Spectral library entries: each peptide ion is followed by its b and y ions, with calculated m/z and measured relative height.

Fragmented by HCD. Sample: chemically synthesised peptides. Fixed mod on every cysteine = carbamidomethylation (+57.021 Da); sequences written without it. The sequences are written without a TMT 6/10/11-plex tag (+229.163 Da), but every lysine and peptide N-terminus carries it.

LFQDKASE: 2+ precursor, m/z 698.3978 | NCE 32
mz:663.39 | relInt:100 | annotation:y4; mz:733.41 | relInt:87 | annotation:b4; mz:343.25 | relInt:78 | annotation:b1; mz:581.36 | relInt:44 | annotation:b6++; mz:624.87 | relInt:42 | annotation:b7++; mz:1053.54 | relInt:39 | annotation:y7
mz:545.84 | relInt:34 | annotation:b5++; mz:490.32 | relInt:24 | annotation:b2; mz:778.41 | relInt:18 | annotation:y5; mz:906.47 | relInt:17 | annotation:y6; mz:618.38 | relInt:16 | annotation:b3; mz:235.09 | relInt:1 | annotation:y2
mz:527.27 | relInt:1 | annotation:y7++

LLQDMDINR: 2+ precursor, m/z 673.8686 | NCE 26
mz:402.25 | relInt:100 | annotation:y3; mz:945.49 | relInt:83 | annotation:b6; mz:699.42 | relInt:75 | annotation:b4; mz:648.31 | relInt:73 | annotation:y5; mz:343.25 | relInt:35 | annotation:b1; mz:175.12 | relInt:27 | annotation:y1
mz:1004.48 | relInt:26 | annotation:y8; mz:456.34 | relInt:19 | annotation:b2; mz:584.40 | relInt:13 | annotation:b3; mz:1058.58 | relInt:13 | annotation:b7; mz:1172.62 | relInt:13 | annotation:b8; mz:891.40 | relInt:12 | annotation:y7
mz:763.34 | relInt:8 | annotation:y6; mz:830.46 | relInt:7 | annotation:b5; mz:289.16 | relInt:5 | annotation:y2; mz:517.27 | relInt:3 | annotation:y4

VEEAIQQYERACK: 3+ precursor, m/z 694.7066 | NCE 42
mz:658.36 | relInt:100 | annotation:b4; mz:587.32 | relInt:77 | annotation:b3; mz:329.24 | relInt:59 | annotation:b1; mz:458.28 | relInt:52 | annotation:b2; mz:376.28 | relInt:50 | annotation:y1; mz:607.34 | relInt:38 | annotation:y3
mz:771.45 | relInt:37 | annotation:b5; mz:536.31 | relInt:35 | annotation:y2; mz:382.23 | relInt:20 | annotation:y4++; mz:899.50 | relInt:14 | annotation:b6; mz:748.40 | relInt:8 | annotation:y10++; mz:877.44 | relInt:7 | annotation:y12++
mz:592.31 | relInt:5 | annotation:y7++; mz:738.39 | relInt:5 | annotation:b10++; mz:763.44 | relInt:5 | annotation:y4; mz:1027.56 | relInt:5 | annotation:b7; mz:812.92 | relInt:4 | annotation:y11++; mz:528.28 | relInt:3 | annotation:y6++
mz:656.34 | relInt:3 | annotation:y8++; mz:892.49 | relInt:3 | annotation:y5; mz:1055.55 | relInt:3 | annotation:y6; mz:1183.61 | relInt:3 | annotation:y7; mz:268.66 | relInt:2 | annotation:y2++; mz:712.88 | relInt:2 | annotation:y9++
mz:1311.67 | relInt:2 | annotation:y8; mz:446.75 | relInt:1 | annotation:y5++